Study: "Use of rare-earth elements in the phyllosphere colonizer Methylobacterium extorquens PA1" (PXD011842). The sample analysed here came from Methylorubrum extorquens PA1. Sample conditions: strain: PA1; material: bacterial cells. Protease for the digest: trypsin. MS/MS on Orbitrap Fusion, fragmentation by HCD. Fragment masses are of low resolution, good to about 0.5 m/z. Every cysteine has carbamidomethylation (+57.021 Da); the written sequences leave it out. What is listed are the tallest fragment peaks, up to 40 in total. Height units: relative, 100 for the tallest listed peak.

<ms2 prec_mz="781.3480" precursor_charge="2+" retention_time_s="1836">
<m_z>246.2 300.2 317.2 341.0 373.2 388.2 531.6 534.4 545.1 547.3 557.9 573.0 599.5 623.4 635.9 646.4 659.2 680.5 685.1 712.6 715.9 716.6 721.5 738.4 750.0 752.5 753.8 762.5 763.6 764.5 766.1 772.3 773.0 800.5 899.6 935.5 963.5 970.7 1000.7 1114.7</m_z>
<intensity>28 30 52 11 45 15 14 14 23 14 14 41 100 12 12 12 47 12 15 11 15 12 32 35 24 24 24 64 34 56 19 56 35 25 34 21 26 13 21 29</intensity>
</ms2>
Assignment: MNAMNTHYPEPTR (high)
Modified residues: none; Molecular formula: C65H100N20O21S2; Monoisotopic mass: 1560.6813 Da; Mass error: +0.1 ppm; Intensity explained: 55%; Backbone bonds with an ion: 7 of 12; Protein match: Acetolactate synthase small subunit (ilvN, A0A1S1P219); Organism: Methylorubrum extorquens; Order not shown by the fragments: M1-N2, P9-R13
Labelled peaks:
mz,ion
246.2,b2
300.2,b3-NH3
317.2,b3
534.4,a5
557.9,y9²⁺
599.5,y5
623.4,y10²⁺
646.4,b6-NH3
659.2,y11²⁺
762.5,y6
763.6,y6 M+1
772.3,p-H2O²⁺
800.5,b7
899.6,y7
935.5,a8
963.5,b8
1000.7,y8
1114.7,y9